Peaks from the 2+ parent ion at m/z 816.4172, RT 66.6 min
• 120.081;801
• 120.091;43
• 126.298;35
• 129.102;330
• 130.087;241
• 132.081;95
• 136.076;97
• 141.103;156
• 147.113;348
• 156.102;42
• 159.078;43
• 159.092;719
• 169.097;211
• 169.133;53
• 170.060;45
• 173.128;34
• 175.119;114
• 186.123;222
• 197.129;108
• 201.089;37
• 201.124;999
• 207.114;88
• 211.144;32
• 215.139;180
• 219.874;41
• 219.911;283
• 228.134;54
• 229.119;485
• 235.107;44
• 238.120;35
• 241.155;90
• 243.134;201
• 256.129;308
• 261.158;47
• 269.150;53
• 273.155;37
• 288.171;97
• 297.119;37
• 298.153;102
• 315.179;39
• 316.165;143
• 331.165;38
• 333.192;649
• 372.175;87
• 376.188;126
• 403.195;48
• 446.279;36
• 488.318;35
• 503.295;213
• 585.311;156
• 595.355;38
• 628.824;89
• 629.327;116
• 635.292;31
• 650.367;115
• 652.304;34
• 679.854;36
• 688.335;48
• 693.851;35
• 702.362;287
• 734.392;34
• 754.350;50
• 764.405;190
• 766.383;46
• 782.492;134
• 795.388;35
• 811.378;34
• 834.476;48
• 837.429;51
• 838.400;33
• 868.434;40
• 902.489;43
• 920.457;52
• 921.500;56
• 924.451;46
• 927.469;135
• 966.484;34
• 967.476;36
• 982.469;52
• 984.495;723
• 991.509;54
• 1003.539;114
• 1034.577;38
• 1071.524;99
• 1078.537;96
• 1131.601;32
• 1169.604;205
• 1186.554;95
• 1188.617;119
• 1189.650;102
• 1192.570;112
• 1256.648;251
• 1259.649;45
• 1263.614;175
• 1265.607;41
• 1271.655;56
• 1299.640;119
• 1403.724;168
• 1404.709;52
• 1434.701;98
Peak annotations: 147.113 (y(1) +K), 333.192 (y(2) +W), 446.279 (y(3) +L), 503.295 (y(4) +G), 650.367 (y(5) +F), 764.405 (y(6) +N), 927.469 (y(7) +Y), 984.495 (y(8) +G), 1169.604 (y(9) +K[Carbamidomethyl]), 585.311 (y(9)²⁺), 1256.648 (y(10) +S), 628.824 (y(10)²⁺), 1403.724 (y(11) +F), 702.362 (y(11)²⁺), 229.119 (b(2) +DI), 376.188 (b(3) +F), 868.434 (b(7)), 982.469 (b(8) +N), 1186.554 (b(10) +FG), 1299.640 (b(11) +L), 129.102 (y(1)-H2O), 130.087 (y(1)-NH3), 316.165 (y(2)-NH3), 967.476 (y(8)-NH3), 693.851 (y(11)-NH3²⁺), 688.335 (b(6)-NH3), 201.124 (a(2)), 207.114 (int. FS-CO), 235.107 (int. FS), 273.155 (int. SK[Carbamidomethyl]), 120.081 (Imm-F), 136.076 (Imm-Y), 159.092 (Imm-W), 629.327 (y(10)²⁺ M+1)
Top hit: DIFSK[Carbamidomethyl]GYNFGLWK - 0.90
Mods: carbamidomethylation on K5; Formula: C79H110N18O20; Bond coverage: 11 of 12; Taxon: Drosophila melanogaster; Residues the ladder does not order: D1-I2

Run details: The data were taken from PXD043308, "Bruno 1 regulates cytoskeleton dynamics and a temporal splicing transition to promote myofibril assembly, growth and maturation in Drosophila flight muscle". Organism(s): Drosophila melanogaster. Sample details: material: flight muscle. Digestion enzyme: trypsin. Run on Q Exactive HF, fragmented with HCD.